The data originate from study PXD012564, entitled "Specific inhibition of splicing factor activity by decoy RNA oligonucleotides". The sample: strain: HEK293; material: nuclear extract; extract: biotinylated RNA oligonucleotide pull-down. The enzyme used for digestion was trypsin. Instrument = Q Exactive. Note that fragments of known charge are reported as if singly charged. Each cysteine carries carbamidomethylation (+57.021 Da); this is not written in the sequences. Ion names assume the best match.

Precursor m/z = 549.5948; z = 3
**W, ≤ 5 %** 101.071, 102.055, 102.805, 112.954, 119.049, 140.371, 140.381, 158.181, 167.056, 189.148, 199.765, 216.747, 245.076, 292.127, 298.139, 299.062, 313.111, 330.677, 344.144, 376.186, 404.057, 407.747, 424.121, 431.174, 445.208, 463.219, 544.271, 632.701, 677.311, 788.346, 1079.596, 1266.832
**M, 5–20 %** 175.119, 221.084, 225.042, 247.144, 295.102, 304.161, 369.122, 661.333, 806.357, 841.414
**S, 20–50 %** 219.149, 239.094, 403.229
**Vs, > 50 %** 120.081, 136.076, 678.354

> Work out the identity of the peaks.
{"y1 +R": 175.119, "y2 +E": 304.161, "y3 +V": 403.229, "y5 +QF": 678.354, "y6 +Y": 841.414, "b2 +FV": 247.144, "b3 +E": 376.186, "b4 +S": 463.219, "b6 +VD": 677.311, "b7 +E": 806.357, "y5-17": 661.333, "y5-18^2": 330.677, "b4-18": 445.208, "b5-18": 544.271, "b7-18": 788.346, "a2": 219.149, "DE internal": 245.076, "YQ internal": 292.127, "VDE internal": 344.144, "ESVD internal": 431.174, "imm(Q)": 101.071, "imm(E)": 102.055, "imm(F)": 120.081, "imm(Y)": 136.076}

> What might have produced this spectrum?
FVESVDEYQFVER
Posterior probability: 99%

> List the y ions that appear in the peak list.
y1, y2, y3, y5 and y6.

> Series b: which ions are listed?
b2, b3, b4, b6 and b7.